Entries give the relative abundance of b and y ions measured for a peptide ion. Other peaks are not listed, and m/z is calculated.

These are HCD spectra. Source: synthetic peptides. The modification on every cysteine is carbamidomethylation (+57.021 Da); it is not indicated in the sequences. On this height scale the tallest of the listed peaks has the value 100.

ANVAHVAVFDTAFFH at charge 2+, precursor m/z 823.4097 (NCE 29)
156.077	100	y1
186.087	10	b2
285.156	7	b3
303.145	12	y2
356.193	3	b4
450.214	4	y3
493.252	12	b5
563.288	2	b11^2
592.320	11	b6
622.298	4	y5
645.817	5	y11^2
663.357	7	b7
681.336	5	y12^2
737.325	3	y6
762.426	8	b8
884.394	5	y7
983.462	3	y8
1024.521	3	b10
1054.499	13	y9
1153.568	6	y10
1196.606	3	b12
1290.627	5	y11
1343.674	5	b13
1361.664	9	y12
1490.743	24	b14

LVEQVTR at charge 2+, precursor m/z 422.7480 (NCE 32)
175.119	14	y1
213.160	18	b2
276.167	8	y2
342.202	2	b3
366.206	1	y6^2
375.235	10	y3
503.294	23	y4
632.336	100	y5
731.405	23	y6

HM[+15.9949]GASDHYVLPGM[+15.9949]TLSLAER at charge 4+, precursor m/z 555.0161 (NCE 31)
175.119	10	y1
285.102	2	b2
288.161	2	y5^2
304.162	3	y2
375.199	16	y3
376.643	9	b7^2
458.174	12	b8^2
476.873	3	b13^3
488.283	17	y4
507.709	22	b9^2
510.555	3	b14^3
545.782	5	y10^2
564.251	38	b10^2
575.315	100	y5
612.777	3	b11^2
615.219	3	b6
641.288	34	b12^2
688.399	13	y6
714.805	11	b13^2
765.329	7	b14^2
789.446	13	y7
1014.410	4	b9
1127.494	12	b10

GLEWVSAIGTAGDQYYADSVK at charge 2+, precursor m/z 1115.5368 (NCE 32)
147.113	6	y1
171.113	20	b2
246.181	5	y2
300.155	31	b3
333.213	12	y3
448.240	14	y4
486.235	28	b4
519.277	24	y5
573.259	7	y10^2
585.303	16	b5
672.335	7	b6
682.341	28	y6
743.372	15	b7
744.354	4	y14^2
845.404	13	y7
856.456	7	b8
973.463	21	y8
1088.490	7	y9
1145.511	36	y10
1216.548	28	y11
1317.596	17	y12
1374.617	100	y13
1487.701	35	y14
1558.738	13	y15
1645.770	41	y16
1744.839	12	y17

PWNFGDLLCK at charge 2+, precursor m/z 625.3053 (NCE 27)
147.113	6	y1
284.139	54	b2
307.143	22	y2
398.182	24	b3
420.228	7	y3
533.312	13	y4
545.251	7	b4
576.779	7	y9^2
648.339	4	y5
705.360	28	y6
717.299	8	b6
830.383	4	b7
852.428	31	y7
943.467	4	b8
966.471	100	y8
1103.498	1	b9
1152.551	36	y9

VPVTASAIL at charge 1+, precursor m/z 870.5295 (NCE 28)
197.128	26	b2
245.186	3	y2
296.197	15	b3
397.245	30	b4
403.255	3	y4
468.282	40	b5
555.314	27	b6
575.340	10	y6
626.351	100	b7
739.435	79	b8
771.461	8	y8

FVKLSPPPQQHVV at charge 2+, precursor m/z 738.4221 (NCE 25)
247.144	3	b2
354.214	3	y3
375.239	10	b3
488.323	30	b4
575.355	51	b5
615.354	33	y11^2
630.348	14	b11^2
664.888	2	y12^2
679.883	34	b12^2
707.383	6	y6
804.436	15	y7
901.489	100	y8
988.521	45	y9
1101.605	14	y10
1122.631	2	b10

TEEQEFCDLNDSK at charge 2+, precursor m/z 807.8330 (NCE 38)
147.113	12	y1
231.098	100	b2
234.145	59	y2
349.172	29	y3
360.140	21	b3
463.215	50	y4
488.199	6	b4
499.716	1	y8^2
576.299	38	y5
617.241	4	b5
691.326	27	y6
851.356	29	y7
998.425	25	y8
1127.467	12	y9
1255.526	1	y10
1384.568	2	y11

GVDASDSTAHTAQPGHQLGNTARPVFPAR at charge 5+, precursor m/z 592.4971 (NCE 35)
157.097	57	b2
172.108	1	y3^2
175.119	32	y1
246.156	1	y2
272.124	32	b3
343.161	3	b4
343.209	5	y3
343.703	2	y6^2
457.272	2	y8^2
490.277	4	y4
507.796	2	y9^2
521.955	27	y14^3
540.962	4	y15^3
564.817	2	y10^2
573.313	46	y16^3
593.328	100	y11^2
639.678	4	y18^3
649.870	53	y12^2
673.361	14	y19^3
686.398	21	y6
698.310	2	b15^2
713.899	63	y13^2
719.047	19	y20^3
742.726	8	y21^3
776.409	5	y22^3
782.429	18	y14^2
805.419	11	y23^3
810.940	15	y15^2
843.762	7	y24^3
859.466	73	y16^2
872.772	6	y25^3
923.495	7	y17^2
959.014	14	y18^2
1009.538	13	y19^2
1078.067	3	y20^2

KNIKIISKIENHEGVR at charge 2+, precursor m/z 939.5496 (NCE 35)
175.119	21	y1
243.145	20	b2
331.209	22	y3
356.229	41	b3
484.324	28	b4
597.310	10	y5
597.408	19	b5
710.492	11	b6
711.353	22	y6
761.939	13	y13^2
818.481	12	y14^2
840.396	15	y7
953.480	37	y8
1081.575	30	y9
1168.607	97	y10
1281.691	100	y11
1394.775	76	y12
1522.870	34	y13

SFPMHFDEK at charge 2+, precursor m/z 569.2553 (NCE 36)
147.113	26	y1
235.108	18	b2
276.155	54	y2
332.160	3	b3
338.158	18	y5^2
391.182	23	y3
403.679	7	y6^2
452.205	44	y7^2
538.251	56	y4
600.260	2	b5
675.310	100	y5
806.350	42	y6
903.403	89	y7

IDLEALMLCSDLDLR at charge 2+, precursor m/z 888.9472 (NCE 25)
175.119	5	y1
229.118	8	b2
288.203	17	y2
342.202	10	b3
403.230	9	y3
471.245	11	b4
516.314	5	y4
542.282	51	b5
631.341	8	y5
655.366	31	b6
718.373	27	y6
774.892	7	y13^2
786.407	34	b7
878.404	81	y7
899.491	12	b8
991.488	89	y8
1059.521	2	b9
1122.528	100	y9
1235.612	45	y10
1261.580	2	b11
1306.649	36	y11
1435.692	11	y12

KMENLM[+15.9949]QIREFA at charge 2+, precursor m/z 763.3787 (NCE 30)
237.123	17	y2
260.143	38	b2
366.166	3	y3
382.208	3	y6^2
389.185	47	b3
503.228	13	b4
522.267	100	y4
580.799	22	b9^2
616.312	29	b5
635.351	47	y5
645.321	30	b10^2
718.855	36	b11^2
891.406	10	b7
910.445	58	y7
1004.490	13	b8
1023.529	29	y8
1137.572	39	y9
1266.615	49	y10
1397.655	24	y11

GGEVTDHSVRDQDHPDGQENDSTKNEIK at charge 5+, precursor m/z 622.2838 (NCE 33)
115.050	52	b2
147.113	53	y1
244.093	100	b3
260.197	66	y2
343.161	9	b4
366.716	7	y6^2
389.239	3	y3
410.232	31	y7^2
444.209	3	b5
466.208	1	b13^3
467.746	6	y8^2
493.230	1	y13^3
503.282	20	y4
511.894	2	b14^3
519.752	1	b10^2
524.767	9	y9^2
525.581	52	y14^3
559.236	1	b6
571.268	5	y15^3
577.265	9	b11^2
582.587	4	b16^3
589.288	5	y10^2
601.594	2	b17^3
631.377	15	y5
644.281	13	b18^3
652.296	5	y17^3
681.828	16	y12^2
687.295	9	b19^3
696.295	3	b7
698.808	20	b13^2
725.309	3	b20^3
732.425	13	y6
739.342	15	y13^2
763.651	5	b21^3
767.337	18	b14^2
775.695	2	y20^3
783.327	1	b8
787.868	17	y14^2
804.706	4	y21^3
819.457	13	y7
826.345	2	b23^3
850.392	3	y22^3
856.398	3	y15^2
869.043	4	b24^3
873.377	4	b16^2
907.057	2	b25^3
922.417	2	y24^3
934.484	6	y8
965.917	3	b18^2
1030.439	1	b19^2
1048.527	5	y9
1153.523	2	b11
1177.570	2	y10
1396.609	2	b13